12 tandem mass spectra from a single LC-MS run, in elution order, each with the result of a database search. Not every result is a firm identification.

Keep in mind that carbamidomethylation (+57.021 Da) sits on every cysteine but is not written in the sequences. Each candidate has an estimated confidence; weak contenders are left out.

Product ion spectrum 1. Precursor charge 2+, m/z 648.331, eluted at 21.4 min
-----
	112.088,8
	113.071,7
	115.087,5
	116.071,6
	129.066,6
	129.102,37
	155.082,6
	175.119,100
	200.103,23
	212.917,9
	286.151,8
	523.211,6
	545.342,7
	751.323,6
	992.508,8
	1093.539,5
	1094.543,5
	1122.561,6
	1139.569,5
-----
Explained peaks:
  175.119 y1
  545.342 y4
  129.066 b2
  200.103 b3
  523.211 b6
  751.323 b8
  992.508 b10
  286.151 y2-H2O
  112.088 imm. R-NH3
Ranked matches:
1. AGAATEVELKER with a sodium ion in place of a proton (+21.982 Da) (unlocalised) (90%)

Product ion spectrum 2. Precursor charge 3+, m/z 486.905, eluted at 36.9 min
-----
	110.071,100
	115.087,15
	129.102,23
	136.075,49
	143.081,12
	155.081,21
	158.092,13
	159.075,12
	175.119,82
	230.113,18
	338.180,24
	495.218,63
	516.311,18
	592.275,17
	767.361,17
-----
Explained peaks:
  175.119 y1
  338.180 y2
  767.361 y6
  495.218 b4
  592.275 b5
  158.092 y1-NH3
  230.113 internal-TQ
  110.071 imm. H
  136.075 imm. Y
Ranked matches:
1. HELDPVTQAEYR isolated at M+1 (85%)
Theoretical neutral mass: 1456.6947 Da
Order not fixed by the main ion series: H1-D4, T7-E10

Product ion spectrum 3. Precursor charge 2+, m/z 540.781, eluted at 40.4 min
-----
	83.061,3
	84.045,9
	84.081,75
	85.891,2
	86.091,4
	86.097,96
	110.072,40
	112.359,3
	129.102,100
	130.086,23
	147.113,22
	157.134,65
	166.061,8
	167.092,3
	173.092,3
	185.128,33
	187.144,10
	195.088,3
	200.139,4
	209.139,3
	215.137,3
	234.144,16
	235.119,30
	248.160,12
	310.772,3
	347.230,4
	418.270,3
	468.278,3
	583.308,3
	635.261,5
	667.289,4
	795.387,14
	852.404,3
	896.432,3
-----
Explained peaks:
  147.113 y1
  248.160 y2
  347.230 y3
  583.308 y5
  795.387 y7
  896.432 y8
  185.128 b2
  635.261 b6
  129.102 y1-H2O
  130.086 y1-NH3
  157.134 a2
  187.144 internal-LT-CO
  215.137 internal-LT
  84.081 imm. K-NH3
  86.097 imm. L/I
Ranked matches:
1. ALTPDDVVTK with a sodium ion in place of a proton (+21.982 Da); the site is not settled (90%)

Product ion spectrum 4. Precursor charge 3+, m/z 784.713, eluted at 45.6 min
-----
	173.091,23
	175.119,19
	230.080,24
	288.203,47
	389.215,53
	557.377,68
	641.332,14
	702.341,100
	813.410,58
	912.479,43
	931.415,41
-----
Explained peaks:
  389.215 y4
  702.341 y7
  931.415 y10
  173.091 b2
  641.332 b7
  813.410 b9
  912.479 b10
Ranked matches:
1. TAGKDPATAVVVYM[Oxidation]GGDPTDGNAK isolated at M+1 (90%)
Theoretical neutral mass: 2350.1111 Da
Order not fixed by the main ion series: T1-A2, G3-A7, T8-A9, V11-M14, G15-D17, P18-D20, G21-K24

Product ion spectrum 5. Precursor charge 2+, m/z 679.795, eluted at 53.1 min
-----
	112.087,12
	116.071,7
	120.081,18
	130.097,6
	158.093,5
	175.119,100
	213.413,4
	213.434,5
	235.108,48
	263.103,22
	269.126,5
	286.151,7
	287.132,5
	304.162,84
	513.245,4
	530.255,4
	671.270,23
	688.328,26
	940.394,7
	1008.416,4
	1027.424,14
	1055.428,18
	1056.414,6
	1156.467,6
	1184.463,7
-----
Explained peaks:
  175.119 y1
  304.162 y2
  530.255 y4
  688.328 y6
  263.103 b2
  671.270 b6
  1055.428 b10
  1184.463 b11
  158.093 y1-NH3
  286.151 y2-H2O
  287.132 y2-NH3
  1008.416 y9-NH3
  235.108 a2
  112.087 imm. R-NH3
  120.081 imm. F
Ranked matches:
1. DFASIDSAPEER plus a sodium ion in place of a proton (+21.982 Da), site not determined (40%)

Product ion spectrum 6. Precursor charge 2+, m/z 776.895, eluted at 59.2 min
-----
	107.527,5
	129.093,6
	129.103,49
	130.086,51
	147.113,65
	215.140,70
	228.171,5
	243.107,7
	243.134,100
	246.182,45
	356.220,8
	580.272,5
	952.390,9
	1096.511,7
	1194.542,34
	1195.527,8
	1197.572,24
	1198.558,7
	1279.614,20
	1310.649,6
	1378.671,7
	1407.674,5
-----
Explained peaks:
  147.113 y1
  246.182 y2
  1096.511 y11
  1197.572 y12
  1310.649 y13
  243.134 b2
  356.220 b3
  1194.542 b12
  129.103 y1-H2O
  130.086 y1-NH3
  228.171 y2-H2O
  215.140 a2
  243.107 internal-GAN
Ranked matches:
1. LELTGDEATGANIVK + a sodium ion in place of a proton (+21.982 Da) (site open) (40%)

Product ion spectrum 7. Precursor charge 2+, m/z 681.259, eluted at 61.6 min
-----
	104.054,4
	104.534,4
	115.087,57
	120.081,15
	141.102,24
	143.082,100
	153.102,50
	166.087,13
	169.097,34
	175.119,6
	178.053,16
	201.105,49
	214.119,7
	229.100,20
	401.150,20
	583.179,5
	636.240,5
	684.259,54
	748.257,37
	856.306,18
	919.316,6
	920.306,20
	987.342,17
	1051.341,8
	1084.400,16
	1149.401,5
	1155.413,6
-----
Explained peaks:
  166.087 y1
  748.257 y7
  920.306 y9
  1051.341 y10
  143.082 b2
  214.119 b3
  684.259 y7-CH4SO
  856.306 y9-CH4SO
  987.342 y10-CH4SO
  1084.400 y11-CH4SO
  115.087 a2
  141.102 internal-AP-CO
  169.097 internal-AP
  201.105 internal-PM-CO
  229.100 internal-PM
  401.150 internal-PMGD
  583.179 internal-PSGGM[Oxidation]D[Cation:Na]
  104.054 imm. M
  120.081 imm. F
Ranked matches:
1. AAAPMGDPSGGM[Oxidation]DF, carrying a sodium ion in place of a proton (+21.982 Da) at an undetermined site (40%)

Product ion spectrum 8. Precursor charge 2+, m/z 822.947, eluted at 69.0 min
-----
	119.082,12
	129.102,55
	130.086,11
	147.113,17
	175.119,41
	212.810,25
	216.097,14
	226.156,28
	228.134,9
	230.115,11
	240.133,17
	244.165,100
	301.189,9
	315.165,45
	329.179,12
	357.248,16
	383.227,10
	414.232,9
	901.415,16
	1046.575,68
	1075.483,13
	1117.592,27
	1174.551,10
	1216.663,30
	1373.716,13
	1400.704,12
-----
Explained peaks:
  147.113 y1
  244.165 y2
  357.248 y3
  1373.716 y13
  901.415 b9
  1075.483 b11
  1174.551 b12
  1400.704 b14
  129.102 y1-H2O
  130.086 y1-NH3
  226.156 y2-H2O
Ranked matches:
1. GRGDMVGLDSSVILPK isolated at M+1 (90%)
Theoretical neutral mass: 1642.8712 Da
Order not fixed by the main ion series: G1-G3, D4-D9

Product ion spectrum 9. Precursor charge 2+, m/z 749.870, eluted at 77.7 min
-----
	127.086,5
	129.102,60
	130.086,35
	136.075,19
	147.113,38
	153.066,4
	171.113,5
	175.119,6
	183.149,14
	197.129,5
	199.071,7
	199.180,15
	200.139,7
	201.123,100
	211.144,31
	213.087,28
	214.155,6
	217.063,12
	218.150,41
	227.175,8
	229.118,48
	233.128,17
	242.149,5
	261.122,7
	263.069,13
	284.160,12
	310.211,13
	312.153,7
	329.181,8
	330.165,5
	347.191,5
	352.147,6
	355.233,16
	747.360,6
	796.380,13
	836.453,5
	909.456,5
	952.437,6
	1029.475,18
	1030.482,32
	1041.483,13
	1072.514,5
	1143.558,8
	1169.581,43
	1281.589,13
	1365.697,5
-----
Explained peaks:
  147.113 y1
  218.150 y2
  347.191 y3
  796.380 y7
  909.456 y8
  1072.514 y9
  1169.581 y10
  229.118 b2
  330.165 b3
  1281.589 b11
  129.102 y1-H2O
  130.086 y1-NH3
  200.139 y2-H2O
  329.181 y3-H2O
  1365.697 y12-H2O
  312.153 b3-H2O
  201.123 a2
  171.113 internal-LG
  233.128 internal-PY-CO
  261.122 internal-PY
  136.075 imm. Y
Ranked matches:
1. DLTPYLGQEIEAK with a sodium ion in place of a proton (+21.982 Da) (unlocalised) (90%)

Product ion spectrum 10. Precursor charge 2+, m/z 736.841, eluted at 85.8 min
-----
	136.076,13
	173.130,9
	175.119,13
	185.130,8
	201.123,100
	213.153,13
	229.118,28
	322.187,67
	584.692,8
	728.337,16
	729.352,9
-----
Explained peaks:
  175.119 y1
  322.187 y2
  728.337 y6
  229.118 b2
  201.123 a2
  136.076 imm. Y
Ranked matches:
1. DIDADTLGAYDFR isolated at M+1 (90%)
Theoretical neutral mass: 1470.6627 Da
Order not fixed by the main ion series: D1-I2, D3-L7, G8-D11

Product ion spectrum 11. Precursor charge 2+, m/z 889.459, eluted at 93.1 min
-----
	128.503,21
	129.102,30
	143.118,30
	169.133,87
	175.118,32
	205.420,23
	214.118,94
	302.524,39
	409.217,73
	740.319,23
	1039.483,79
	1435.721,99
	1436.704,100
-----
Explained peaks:
  175.118 y1
  409.217 y3
  740.319 y6
  1039.483 y8
  1435.721 y12
  214.118 b3
Ranked matches:
1. GGVQPVSIWLSEDYAR isolated at M+1 (90%)
Theoretical neutral mass: 1775.8842 Da
Order not fixed by the main ion series: G1-V3, P5-I8, W9-L10, S11-D13, Y14-A15

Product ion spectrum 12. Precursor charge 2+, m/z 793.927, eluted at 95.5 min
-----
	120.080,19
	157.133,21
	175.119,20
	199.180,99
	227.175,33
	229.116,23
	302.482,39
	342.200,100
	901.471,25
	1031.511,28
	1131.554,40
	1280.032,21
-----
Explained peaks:
  175.119 y1
  901.471 y9
  1131.554 y11
  227.175 b2
  342.200 b3
  199.180 a2
  229.116 internal-LD
Ranked matches:
1. LLDLTEADLLEGGAR isolated at M+1 (90%)
Theoretical neutral mass: 1584.8359 Da
Order not fixed by the main ion series: T5-E6, A7-A14

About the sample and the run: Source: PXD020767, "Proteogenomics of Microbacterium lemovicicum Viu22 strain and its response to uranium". Species of origin: Microbacterium sp. LEw-1055. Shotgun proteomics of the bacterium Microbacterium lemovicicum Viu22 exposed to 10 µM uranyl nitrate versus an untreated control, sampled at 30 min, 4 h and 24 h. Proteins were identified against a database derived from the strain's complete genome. The sample: strain: Viu22. Proteins were cut into peptides with trypsin. The measurements were made on Q Exactive HF.